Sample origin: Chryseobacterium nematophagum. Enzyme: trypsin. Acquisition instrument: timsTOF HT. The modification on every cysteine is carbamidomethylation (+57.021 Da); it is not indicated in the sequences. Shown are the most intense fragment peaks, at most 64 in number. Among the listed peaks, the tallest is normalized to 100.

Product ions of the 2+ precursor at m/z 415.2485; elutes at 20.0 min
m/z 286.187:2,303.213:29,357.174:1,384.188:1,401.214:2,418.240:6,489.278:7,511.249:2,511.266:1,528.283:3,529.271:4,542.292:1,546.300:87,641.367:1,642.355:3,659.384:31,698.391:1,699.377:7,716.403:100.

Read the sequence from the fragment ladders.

The uncharged mass of the precursor at m/z 415.2485 (2+) is 828.482 Da.

y ions, from the C-terminus, starting at water plus a proton (19.018):
y2 303.213: +284.195 = a gap that may be K + R (this step gives no order)
y3 418.240: +115.027 = D
y4 489.278: +71.038 = A
y5 546.300: +57.022 = G
y6 659.384: +113.084 = L/I
y7 716.403: +57.019 = G
Interval from the last y ion to the full peptide (MH+): 113.09 = L/I

These singly charged ions give only part of the sequence: LGLGAD{284.195}. L = Leu or Ile.

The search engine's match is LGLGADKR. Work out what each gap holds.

284.195 Da is KR, whose residues add up to 284.196.
Whole peptide: calculated 828.482 Da, measured 828.482.

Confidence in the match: 99%
Fragment assignments:
  303.213 y2
  418.240 y3
  489.278 y4
  546.300 y5
  659.384 y6
  716.403 y7
  286.187 y2-NH3
  401.214 y3-NH3
  529.271 y5-NH3
  641.367 y6-H2O
  642.355 y6-NH3
  698.391 y7-H2O
  699.377 y7-NH3
  357.174 int. LGAD